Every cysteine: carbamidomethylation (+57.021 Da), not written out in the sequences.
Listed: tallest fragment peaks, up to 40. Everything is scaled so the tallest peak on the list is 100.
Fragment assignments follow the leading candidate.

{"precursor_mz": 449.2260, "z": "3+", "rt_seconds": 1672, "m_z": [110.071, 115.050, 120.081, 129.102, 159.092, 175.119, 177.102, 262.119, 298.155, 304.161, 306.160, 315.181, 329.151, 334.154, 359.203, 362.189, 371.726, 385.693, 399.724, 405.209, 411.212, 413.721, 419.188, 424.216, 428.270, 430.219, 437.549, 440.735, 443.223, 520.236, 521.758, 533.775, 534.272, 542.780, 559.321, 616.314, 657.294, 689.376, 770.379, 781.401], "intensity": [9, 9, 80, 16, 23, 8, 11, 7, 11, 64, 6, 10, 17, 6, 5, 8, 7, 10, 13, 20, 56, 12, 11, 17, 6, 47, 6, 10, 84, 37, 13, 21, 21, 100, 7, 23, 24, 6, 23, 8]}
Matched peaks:
175.119 y1 +R
304.161 y2 +E
419.188 y3 +D
520.236 y4 +T
657.294 y5 +H
329.151 y5^2+
770.379 y6 +I
385.693 y6^2+
542.780 y8^2+ +WK
362.189 y8^3+
616.314 y9^2+ +F
411.212 y9^3+
430.219 y10^3+ +G
115.050 b2 +GG
262.119 b3 +F
689.376 b6 +WKI
413.721 b7^2+ +H
521.758 b9^2+ +TD
440.735 y7-H2O^2+
533.775 y8-H2O^2+
534.272 y8-NH3^2+
405.209 b7-NH3^2+
443.223 parent-H2O^3+
306.160 internal FW-CO
315.181 internal WK
334.154 internal FW
110.071 H immonium
120.081 F immonium
159.092 W immonium
Plausible peptides:
#1 GGFWKIHTDER, near certain, 99%
Mods: none
Molecular formula: C61H88N18O17
Calculated mass: 1344.6575 Da
Precursor error: -1.0 ppm
Cleavages seen: 9 of 10
Residues whose order the peaks leave open: W4-K5

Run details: Recorded for this sample: run type: standard. Peptide fragmentation: HCD. The peptides are synthetic standards.